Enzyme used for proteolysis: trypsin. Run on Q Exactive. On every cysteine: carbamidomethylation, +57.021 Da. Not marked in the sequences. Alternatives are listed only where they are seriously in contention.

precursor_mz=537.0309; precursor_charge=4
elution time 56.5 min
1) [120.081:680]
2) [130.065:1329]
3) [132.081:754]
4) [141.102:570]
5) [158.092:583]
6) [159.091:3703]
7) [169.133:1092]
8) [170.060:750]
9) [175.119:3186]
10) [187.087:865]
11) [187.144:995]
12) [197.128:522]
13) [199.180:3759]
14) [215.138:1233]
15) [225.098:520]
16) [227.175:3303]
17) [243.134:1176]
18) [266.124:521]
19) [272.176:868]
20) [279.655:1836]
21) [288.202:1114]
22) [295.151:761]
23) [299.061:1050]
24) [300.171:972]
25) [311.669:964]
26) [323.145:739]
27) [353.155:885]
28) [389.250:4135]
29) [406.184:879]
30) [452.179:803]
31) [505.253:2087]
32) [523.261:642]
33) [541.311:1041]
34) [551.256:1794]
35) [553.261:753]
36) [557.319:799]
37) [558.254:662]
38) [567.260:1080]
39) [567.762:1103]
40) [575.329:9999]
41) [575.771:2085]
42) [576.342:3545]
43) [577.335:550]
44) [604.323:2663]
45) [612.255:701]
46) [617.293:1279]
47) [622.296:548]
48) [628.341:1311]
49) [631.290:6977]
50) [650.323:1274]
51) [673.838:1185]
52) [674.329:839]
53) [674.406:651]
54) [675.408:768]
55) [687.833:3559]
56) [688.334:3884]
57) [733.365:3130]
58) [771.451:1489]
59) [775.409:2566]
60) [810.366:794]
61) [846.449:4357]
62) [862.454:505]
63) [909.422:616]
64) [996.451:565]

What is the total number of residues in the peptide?
Peptide length = 19 residues.

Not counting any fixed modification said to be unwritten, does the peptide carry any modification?
No, none.

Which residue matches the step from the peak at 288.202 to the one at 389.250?
The spacing of 101.048 matches threonine (T), whose residue mass is 101.048.

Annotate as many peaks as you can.
175.119  y1 +R
288.202  y2 +L
389.250  y3 +T
575.329  y4 +W
771.451  y6 +PV
323.145  b4
551.256  b6 +EV
650.323  b7 +V
909.422  b9 +CV
996.451  b10 +S
567.260  b11++ +H
631.290  b12++ +Q
687.833  b13++ +L
557.319  y4-H2O
279.655  y4-NH3++
558.254  b11-H2O++
158.092  a3
295.151  a4
523.261  a6
169.133  internal PV-CO
187.144  internal TL-CO
197.128  internal PV
215.138  internal TL
225.098  internal SH
266.124  internal HQ
353.155  internal SHQ
159.091  W immonium
567.762  b11++ isotope
576.342  y4 isotope
688.334  b13++ isotope

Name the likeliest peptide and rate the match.
GAGHEVVCVSHQLPVWTLR
Estimated confidence: 99%
Close rivals: nothing close

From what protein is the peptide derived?
Uncharacterized protein Rv0525 (Rv0525, O06391), residues 141 to 159.